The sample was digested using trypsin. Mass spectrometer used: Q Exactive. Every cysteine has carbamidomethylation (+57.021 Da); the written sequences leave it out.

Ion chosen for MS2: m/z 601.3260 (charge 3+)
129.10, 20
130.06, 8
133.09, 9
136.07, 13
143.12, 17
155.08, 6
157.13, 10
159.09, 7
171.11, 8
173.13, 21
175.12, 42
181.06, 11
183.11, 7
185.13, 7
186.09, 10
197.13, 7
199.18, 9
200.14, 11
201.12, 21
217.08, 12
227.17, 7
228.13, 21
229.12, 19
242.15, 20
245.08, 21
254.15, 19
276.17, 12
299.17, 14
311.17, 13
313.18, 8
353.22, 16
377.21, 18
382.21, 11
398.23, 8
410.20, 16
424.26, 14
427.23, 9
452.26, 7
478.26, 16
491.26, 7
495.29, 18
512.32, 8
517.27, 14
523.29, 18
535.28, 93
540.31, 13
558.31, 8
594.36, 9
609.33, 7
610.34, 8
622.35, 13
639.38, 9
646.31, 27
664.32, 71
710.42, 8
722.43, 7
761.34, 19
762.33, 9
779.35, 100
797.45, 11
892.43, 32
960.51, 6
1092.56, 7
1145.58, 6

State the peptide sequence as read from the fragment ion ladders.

The precursor appears at m/z 601.3260 with charge 3+; its neutral mass is 1800.956 Da.

y ladder as read from the C-terminus, with water plus a proton (19.018) as the base:
y1 175.12: +156.10 = R
y2 276.17: +101.05 = T
y3 377.21: +101.04 = T
y4 478.26: +101.05 = T
y5 535.28: +57.02 = G
y6 664.32: +129.04 = E
y7 779.35: +115.03 = D
y8 892.43: +113.08 = L/I
y10 1092.56: +200.13 = a gap that could be L/I + S, or T + V
Difference between MH+ and the last y ion: 709.40 = residues left unassigned

Beginning at a proton (1.007), read the b ions from the N-terminus:
b? 242.15: +241.14 = a gap that could be L/I + Q
b? 313.18: +71.03 = A
b? 427.23: +114.05 = N
b? 540.31: +113.08 = L/I
b? 639.38: +99.07 = V
b? 710.42: +71.04 = A
b? 797.45: +87.03 = S

b 797.45 plus y 892.43 differs from the neutral mass plus two protons by 113.09 = L/I

Sequence with mass gaps: (241.14 Da)ANLVASLLDEGTTTR. L = Leu or Ile.

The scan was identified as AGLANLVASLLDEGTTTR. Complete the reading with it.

241.14: AGL, 241.143 by calculation
Whole peptide: calculated 1800.958 Da, measured 1800.956.

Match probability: 0.99
Assignments:
int. GL-CO 143.12
int. LA-CO 157.13
int. GL 171.11
int. SL-CO 173.13
y1 175.12
int. SL-H2O 183.11
int. LA 185.13
int. AN 186.09
int. LL-CO 199.18
int. NL-CO 200.14
int. SL 201.12
int. DE-CO 217.08
int. LL 227.17
int. NL 228.13
int. LD 229.12
b3 242.15
int. DE 245.08
y2 276.17
int. LAN 299.17
b4 313.18
y3 377.21
b5-NH3 410.20
b5 427.23
y4 478.26
y5-H2O 517.27
b6-NH3 523.29
y5 535.28
b6 540.31
b7-NH3 622.35
b7 639.38
y6-H2O 646.31
y6 664.32
b8 710.42
y7-H2O 761.34
y7-NH3 762.33
y7 779.35
b9 797.45
y8 892.43
y10 1092.56
y11-H2O 1145.58